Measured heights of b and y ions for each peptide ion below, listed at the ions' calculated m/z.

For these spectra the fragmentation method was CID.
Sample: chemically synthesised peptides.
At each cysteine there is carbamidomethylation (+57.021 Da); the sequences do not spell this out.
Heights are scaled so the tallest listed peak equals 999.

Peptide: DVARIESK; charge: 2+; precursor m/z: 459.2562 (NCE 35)
147.113 44 y1
215.103 38 b2
234.145 450 y2
238.639 1 y4++
278.166 1 b5++
286.140 7 b3
316.690 3 y5++
342.687 16 b6++
352.208 61 y6++
363.187 12 y3
401.743 491 y7++
442.241 125 b4
476.271 20 y4
555.325 48 b5
632.373 27 y5
684.367 999 b6
703.410 167 y6
771.400 163 b7
802.478 1 y7

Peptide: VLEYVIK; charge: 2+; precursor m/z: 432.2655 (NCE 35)
147.113 18 y1
213.160 262 b2
260.197 17 y2
342.202 30 b3
359.265 8 y3
382.731 13 y6++
505.266 7 b4
522.329 77 y4
604.334 20 b5
651.371 999 y5
717.418 28 b6
764.455 134 y6

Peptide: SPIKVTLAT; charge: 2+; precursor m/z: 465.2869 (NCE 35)
185.092 107 b2
191.103 139 y2
263.173 1 b5++
298.176 96 b3
304.187 58 y3
313.697 5 b6++
370.239 35 b7++
373.245 75 y7++
405.758 706 b8++
421.771 154 y8++
426.271 67 b4
504.303 42 y5
525.340 78 b5
626.387 217 b6
632.398 151 y6
739.471 431 b7
745.482 163 y7
810.508 999 b8
842.535 2 y8

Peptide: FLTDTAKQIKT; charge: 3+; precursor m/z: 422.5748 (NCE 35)
120.066 30 y1
245.155 1 y4++
248.160 6 y2
261.160 140 b2
309.203 3 y5++
344.721 3 y6++
361.245 3 y3
362.207 9 b3
389.211 19 b7++
395.245 53 y7++
452.759 29 y8++
453.240 29 b8++
477.234 19 b4
489.303 6 y4
503.282 999 y9++
509.782 3 b9++
559.824 125 y10++
573.830 7 b10++
578.282 1 b5
617.398 3 y5
649.319 1 b6
688.435 2 y6
777.414 1 b7
789.483 2 y7
905.473 6 b8
1018.557 9 b9

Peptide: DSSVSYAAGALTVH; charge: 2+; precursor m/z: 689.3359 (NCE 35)
203.066 7 b2
255.145 52 y2
290.098 30 b3
356.193 464 y3
370.208 3 y8++
389.167 63 b4
469.277 448 y4
476.199 77 b5
495.256 16 y10++
540.314 245 y5
544.790 24 y11++
588.306 102 y12++
597.336 999 y6
631.822 53 y13++
639.262 119 b6
668.373 623 y7
710.299 132 b7
739.410 551 y8
781.336 341 b8
838.358 138 b9
902.473 335 y9
909.395 305 b10
989.505 808 y10
1022.479 447 b11
1088.573 63 y11
1123.527 41 b12
1175.605 17 y12
1222.595 35 b13
1262.638 1 y13

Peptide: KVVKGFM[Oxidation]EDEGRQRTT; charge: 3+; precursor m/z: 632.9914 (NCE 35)
221.113 2 y2
228.171 40 b2
253.140 1 y4++
256.681 3 b5++
327.239 62 b3
330.216 2 b6++
331.191 2 y5++
359.701 155 y6++
377.214 7 y3
424.223 446 y7++
455.334 81 b4
468.255 4 b8++
481.736 128 y8++
505.273 21 y4
512.355 1 b5
525.768 11 b9++
546.257 16 y9++
590.289 476 b10++
619.775 36 y10++
659.424 20 b6
661.374 45 y5
693.309 64 y11++
696.851 5 b12++
718.395 17 y6
721.820 897 y12++
785.868 493 y13++
806.459 5 b7
835.402 999 y14++
847.438 55 y7
884.936 428 y15++
889.454 8 b15++
935.502 23 b8
962.465 6 y8
1050.529 108 b9
1091.508 1 y9
1179.571 21 b10

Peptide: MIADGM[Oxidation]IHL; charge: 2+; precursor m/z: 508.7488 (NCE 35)
245.132 273 b2
265.144 1 y4++
269.161 17 y2
316.169 56 b3
382.245 12 y3
386.687 19 y7++
431.196 48 b4
443.202 90 b8++
443.229 90 y8++
488.217 8 b5
529.280 14 y4
586.302 75 y5
635.253 8 b6
701.329 140 y6
748.337 8 b7
772.366 999 y7
885.396 56 b8
885.450 56 y8

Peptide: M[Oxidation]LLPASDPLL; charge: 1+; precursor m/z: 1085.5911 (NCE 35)
342.239 43 y3
374.211 93 b3
457.266 19 y4
471.264 10 b4
542.301 42 b5
544.298 15 y5
615.335 2 y6
629.333 47 b6
712.388 999 y7
744.360 269 b7
825.472 215 y8
841.412 17 b8
954.496 201 b9

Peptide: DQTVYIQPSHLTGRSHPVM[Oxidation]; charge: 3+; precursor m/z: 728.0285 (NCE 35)
244.093 68 b2
250.120 5 y4++
265.122 3 y2
345.140 81 b3
362.174 45 y3
371.687 3 y6++
400.198 6 y7++
444.209 50 b4
450.721 19 y8++
499.233 11 y4
507.263 6 y9++
585.283 13 b10++
586.265 10 y5
607.272 70 b5
641.825 28 b11++
667.835 107 y12++
692.349 31 b12++
720.859 25 b13++
731.865 30 y13++
742.366 8 y6
788.407 297 y14++
799.388 8 y7
842.426 16 b15++
848.415 22 b7
869.938 999 y15++
900.436 11 y8
910.956 85 b16++
919.473 498 y16++
945.468 7 b8
959.482 9 b17++
969.996 724 y17++
1009.016 58 b18++
1013.520 11 y9
1034.026 4 y18++
1150.579 17 y10
1169.559 3 b10
1237.611 3 y11
1334.663 1 y12
1462.722 1 y13

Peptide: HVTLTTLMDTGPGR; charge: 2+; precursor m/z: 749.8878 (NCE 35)
232.140 2 y2
237.135 180 b2
329.193 25 y3
338.182 37 b3
367.169 1 y7++
386.215 50 y4
449.247 1 b8++
451.266 46 b4
474.234 6 y9++
487.262 344 y5
552.314 51 b5
557.284 11 b10++
585.795 3 b11++
602.289 137 y6
634.321 14 b12++
653.362 44 b6
662.832 9 b13++
681.358 19 y13++
733.330 200 y7
766.446 88 b7
846.414 139 y8
897.486 81 b8
947.461 203 y9
1012.513 249 b9
1048.509 262 y10
1113.561 46 b10
1161.593 159 y11
1170.582 28 b11
1262.641 999 y12
1267.635 25 b12
1324.657 9 b13
1361.709 85 y13

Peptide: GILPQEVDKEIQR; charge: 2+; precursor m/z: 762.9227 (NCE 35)
284.197 7 b3
303.178 5 y2
381.250 2 b4
416.262 27 y3
444.251 1 y7++
508.772 3 y8++
509.308 3 b5
545.304 31 y4
555.295 1 b10++
572.801 14 y9++
621.328 999 y10++
638.351 9 b6
673.399 145 y5
675.867 1 b12++
677.870 239 y11++
734.412 8 y12++
737.419 13 b7
788.426 54 y6
852.446 35 b8
887.495 48 y7
980.541 4 b9
1016.537 60 y8
1109.584 17 b10
1144.596 15 y9
1222.668 6 b11
1241.648 152 y10
1350.726 9 b12
1354.733 4 y11

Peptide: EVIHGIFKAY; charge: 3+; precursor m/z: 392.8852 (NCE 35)
182.081 136 y1
191.110 13 y3++
229.118 79 b2
240.134 5 b4++
253.118 19 y2
264.644 108 y4++
321.186 26 y5++
325.187 37 b6++
342.202 26 b3
349.697 59 y6++
381.213 81 y3
398.721 7 b7++
418.227 515 y7++
462.769 20 b8++
474.769 320 y8++
479.261 16 b4
498.287 51 b9++
524.303 135 y9++
528.282 999 y4
536.283 9 b5
641.366 5 y5
649.367 1 b6
698.387 12 y6
835.446 2 y7